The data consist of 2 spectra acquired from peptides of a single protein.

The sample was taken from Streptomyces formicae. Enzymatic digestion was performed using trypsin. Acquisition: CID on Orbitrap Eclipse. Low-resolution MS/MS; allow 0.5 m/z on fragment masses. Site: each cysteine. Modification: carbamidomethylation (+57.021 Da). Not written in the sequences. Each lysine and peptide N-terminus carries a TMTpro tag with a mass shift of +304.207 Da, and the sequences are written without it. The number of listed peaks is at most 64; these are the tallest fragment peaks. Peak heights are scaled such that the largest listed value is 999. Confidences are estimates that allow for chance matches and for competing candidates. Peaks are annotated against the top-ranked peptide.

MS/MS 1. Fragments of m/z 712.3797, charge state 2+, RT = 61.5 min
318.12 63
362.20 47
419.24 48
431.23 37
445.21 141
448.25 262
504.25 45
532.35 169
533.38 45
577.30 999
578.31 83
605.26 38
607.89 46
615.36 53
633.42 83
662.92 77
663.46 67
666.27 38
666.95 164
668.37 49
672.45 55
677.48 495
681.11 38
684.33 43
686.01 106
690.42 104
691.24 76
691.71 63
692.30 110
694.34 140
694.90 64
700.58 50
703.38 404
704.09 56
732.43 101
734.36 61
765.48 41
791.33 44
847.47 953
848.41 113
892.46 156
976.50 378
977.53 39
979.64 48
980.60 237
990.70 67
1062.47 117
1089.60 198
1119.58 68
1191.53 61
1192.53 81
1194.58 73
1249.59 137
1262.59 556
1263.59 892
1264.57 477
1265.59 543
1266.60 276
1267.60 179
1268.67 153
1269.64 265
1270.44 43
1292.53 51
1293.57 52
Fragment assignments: 448.25 (y3 +LCR), 577.30 (y4 +E), 692.30 (y5 +D), 791.33 (y6 +V), 892.46 (y7 +T), 1062.47 (y9 +GI), 362.20 (b1 +G), 419.24 (b2 +G), 532.35 (b3 +I), 633.42 (b4 +T), 732.43 (b5 +V), 847.47 (b6 +D), 976.50 (b7 +E), 1089.60 (b8 +L), 1249.59 (b9 +C), 318.12 (y2-NH3), 431.23 (y3-NH3), 615.36 (b4-H2O), 504.25 (a3), 703.38 (precursor-H2O++), 533.38 (b3 M+1), 578.31 (y4 M+1), 848.41 (b6 M+1), 977.53 (b7 M+1)
Best hit: GGITVDELCR (0.99)

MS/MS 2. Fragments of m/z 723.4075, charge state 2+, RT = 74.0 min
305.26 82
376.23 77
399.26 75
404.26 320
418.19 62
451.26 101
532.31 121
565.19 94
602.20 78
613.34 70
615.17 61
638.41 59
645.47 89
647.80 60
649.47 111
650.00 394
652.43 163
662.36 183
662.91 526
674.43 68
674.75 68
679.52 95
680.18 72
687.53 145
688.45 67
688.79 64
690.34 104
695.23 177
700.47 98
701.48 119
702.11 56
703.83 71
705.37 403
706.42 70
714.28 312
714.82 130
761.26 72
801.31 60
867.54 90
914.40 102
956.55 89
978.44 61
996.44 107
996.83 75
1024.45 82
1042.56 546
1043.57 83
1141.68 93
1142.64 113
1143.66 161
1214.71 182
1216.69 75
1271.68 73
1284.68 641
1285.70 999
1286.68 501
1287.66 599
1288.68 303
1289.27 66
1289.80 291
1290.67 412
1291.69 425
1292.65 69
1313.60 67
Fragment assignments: 613.34 (y5), 700.47 (y6 +S), 801.31 (y7 +T), 914.40 (y8 +L), 1042.56 (y9 +Q), 404.26 (b1 +V), 532.31 (b2 +Q), 645.47 (b3 +L), 996.44 (b6 +TSY), 1143.66 (b7 +F), 1214.71 (b8 +A), 1271.68 (b9 +G), 1024.45 (y9-H2O), 978.44 (b6-H2O), 376.23 (a1), 714.28 (precursor-H2O++), 1043.57 (y9 M+1)
Best hit: VQLTSYFAGR (0.99)

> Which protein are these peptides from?
assimilatory sulfite reductase (ferredoxin) (KY5_2545, A0A291Q7V3).

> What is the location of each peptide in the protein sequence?
VQLTSYFAGR (62-71), GGITVDELCR (277-286).

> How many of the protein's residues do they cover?
20 of the 862 residues, or 2%.